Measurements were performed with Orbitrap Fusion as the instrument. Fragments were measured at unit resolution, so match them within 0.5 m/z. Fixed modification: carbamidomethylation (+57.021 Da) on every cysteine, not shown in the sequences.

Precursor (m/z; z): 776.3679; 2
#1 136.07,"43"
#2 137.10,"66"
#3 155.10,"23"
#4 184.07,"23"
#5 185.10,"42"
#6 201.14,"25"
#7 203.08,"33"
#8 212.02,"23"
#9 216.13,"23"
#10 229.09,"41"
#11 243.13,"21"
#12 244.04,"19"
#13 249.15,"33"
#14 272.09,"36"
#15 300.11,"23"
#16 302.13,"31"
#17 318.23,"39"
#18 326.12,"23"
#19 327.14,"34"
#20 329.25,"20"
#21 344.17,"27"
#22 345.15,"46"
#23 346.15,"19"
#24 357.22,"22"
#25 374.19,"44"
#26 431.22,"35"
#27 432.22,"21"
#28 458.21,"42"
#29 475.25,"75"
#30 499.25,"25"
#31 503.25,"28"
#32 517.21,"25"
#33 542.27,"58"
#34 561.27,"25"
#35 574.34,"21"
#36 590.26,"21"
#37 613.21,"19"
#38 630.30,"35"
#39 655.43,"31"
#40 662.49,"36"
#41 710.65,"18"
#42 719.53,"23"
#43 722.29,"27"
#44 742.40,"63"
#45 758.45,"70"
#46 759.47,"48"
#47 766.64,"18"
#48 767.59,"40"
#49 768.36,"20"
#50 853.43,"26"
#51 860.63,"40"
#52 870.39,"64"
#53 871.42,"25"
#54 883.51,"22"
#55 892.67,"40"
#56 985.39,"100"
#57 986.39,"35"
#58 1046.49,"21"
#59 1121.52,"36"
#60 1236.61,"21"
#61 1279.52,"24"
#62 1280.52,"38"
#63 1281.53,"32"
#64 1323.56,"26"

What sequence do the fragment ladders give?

The precursor has m/z 776.3679 and charge 2+, which gives a neutral mass of 1550.721 Da.

y-ion ladder, read starting at the C-terminus, from H2O plus a proton (19.018):
y? 185.10: +166.08 = a gap that this step does not resolve
y? 542.27: +357.17 = a gap that this step does not resolve
y? 655.43: +113.16 = L/I
y? 742.40: +86.97 = S
y? 870.39: +127.99 = K/Q
y? 985.39: +115.00 = D
y? 1121.52: +136.13 = a gap that this step does not resolve
y? 1236.61: +115.09 = D
y? 1323.56: +86.95 = S
Difference between MH+ and the last y ion: 228.17 = a mass that would fit D + L/I, or E + V, or M + P, or N + N

In the b series, reading runs from the N-terminus and begins at a proton (1.007):
b2 229.09: +228.08 = a mass that would fit D + L/I, or E + V, or M + P, or N + N
b4 431.22: +202.13 = a mass that would fit A + M, or D + S, or T + T

From these steps alone: (228.08 Da)SD(136.13 Da)D(K/Q)SL(357.17 Da)(166.08 Da). Read L as L or I.

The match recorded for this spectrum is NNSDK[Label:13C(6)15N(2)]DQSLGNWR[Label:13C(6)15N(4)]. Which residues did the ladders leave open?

228.08: NN, 228.086 by calculation
136.13: K[Label:13C(6)15N(2)], 136.109 by calculation
357.17: GNW, 357.144 by calculation
166.08: R[Label:13C(6)15N(4)], 166.109 by calculation
The whole peptide comes to 1550.719 Da, against 1550.721 measured.

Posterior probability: 99%
Annotated peaks: 185.10 is y1, 201.14 is a2, 212.02 is b2-17, 229.09 is b2, 431.22 is b4, 542.27 is y4, 561.27 is y9^2, 655.43 is y5, 662.49 is y11^2, 719.53 is y12^2, 742.40 is y6, 767.59 is precursor-18^2, 853.43 is y7-17, 870.39 is y7, 871.42 is y7 13C, 985.39 is y8, 986.39 is y8 13C, 1121.52 is y9, 1236.61 is y10, 1323.56 is y11